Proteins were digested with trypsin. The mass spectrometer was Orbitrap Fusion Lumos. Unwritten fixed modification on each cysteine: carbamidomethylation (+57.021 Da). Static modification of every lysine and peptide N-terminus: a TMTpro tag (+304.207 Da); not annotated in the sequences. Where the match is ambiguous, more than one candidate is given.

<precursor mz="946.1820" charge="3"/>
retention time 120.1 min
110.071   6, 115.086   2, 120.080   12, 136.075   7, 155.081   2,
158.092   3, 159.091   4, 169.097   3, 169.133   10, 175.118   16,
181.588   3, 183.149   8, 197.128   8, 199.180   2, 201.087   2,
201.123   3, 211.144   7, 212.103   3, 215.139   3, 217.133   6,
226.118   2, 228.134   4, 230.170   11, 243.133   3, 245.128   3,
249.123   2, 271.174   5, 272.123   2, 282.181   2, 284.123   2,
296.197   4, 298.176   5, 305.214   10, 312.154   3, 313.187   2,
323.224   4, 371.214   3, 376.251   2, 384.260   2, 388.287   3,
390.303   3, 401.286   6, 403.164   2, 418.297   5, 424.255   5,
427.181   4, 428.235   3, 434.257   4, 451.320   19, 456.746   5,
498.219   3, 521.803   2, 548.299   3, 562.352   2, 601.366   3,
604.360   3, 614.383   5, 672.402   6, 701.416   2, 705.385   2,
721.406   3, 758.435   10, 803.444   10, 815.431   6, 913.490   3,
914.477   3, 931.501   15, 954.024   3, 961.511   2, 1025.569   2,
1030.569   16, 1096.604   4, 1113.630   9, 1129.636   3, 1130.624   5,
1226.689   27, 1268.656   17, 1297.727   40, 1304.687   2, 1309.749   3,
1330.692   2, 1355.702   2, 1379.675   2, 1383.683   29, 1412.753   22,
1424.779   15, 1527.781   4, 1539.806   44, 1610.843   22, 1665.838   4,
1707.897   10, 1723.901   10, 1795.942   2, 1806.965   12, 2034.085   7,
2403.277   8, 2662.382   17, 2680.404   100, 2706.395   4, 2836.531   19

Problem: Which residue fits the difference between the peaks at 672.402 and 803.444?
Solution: The two peaks differ by 131.042; this matches methionine (M), residue mass 131.040.

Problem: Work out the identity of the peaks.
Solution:
1539.806: b11
1297.727: y12
1226.689: y11
1610.843: b12
1412.753: y13
2836.531: parent
175.118: y1
1030.569: y9
1424.779: b10
931.501: y8
1806.965: b14
1707.897: b13
1723.901: y16
169.133: int. PV-CO
803.444: y7
305.214: tag ion
1113.630: b7
183.149: int. PL-CO
2403.277: y22
197.128: int. PV
211.144: int. PL
2034.085: b16
672.402: y6
401.286: y3
815.431: b4-NH3
271.174: y2-NH3
424.255: int. PVVQ
456.746: b5-NH3++
228.134: int. VQ
1527.781: y14
1096.604: b7-NH3
434.257: b1
296.197: int. PVV
427.181: int. PVDD
1309.749: b9
601.366: y5
548.299: b2
158.092: y1-NH3
498.219: int. PVDDA
914.477: y8-NH3
169.097: int. AP
1129.636: y10
243.133: int. EI
312.154: int. PVD
215.139: int. EI-CO
913.490: y8-H2O
201.087: int. AE
521.803: b6++
284.123: int. DAP
403.164: int. MAAE
272.123: int. AAE
282.181: int. PLA
1025.569: b6-NH3
384.260: y3-NH3

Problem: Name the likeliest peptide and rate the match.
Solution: {"ENQRPLAPVDDAPVVQMAAEILR": "99%"}

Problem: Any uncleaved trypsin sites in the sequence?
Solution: Zero.

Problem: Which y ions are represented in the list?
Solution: y1, y3, y5, y6, y7, y8, y9, y10, y11, y12, y13, y14, y16 and y22.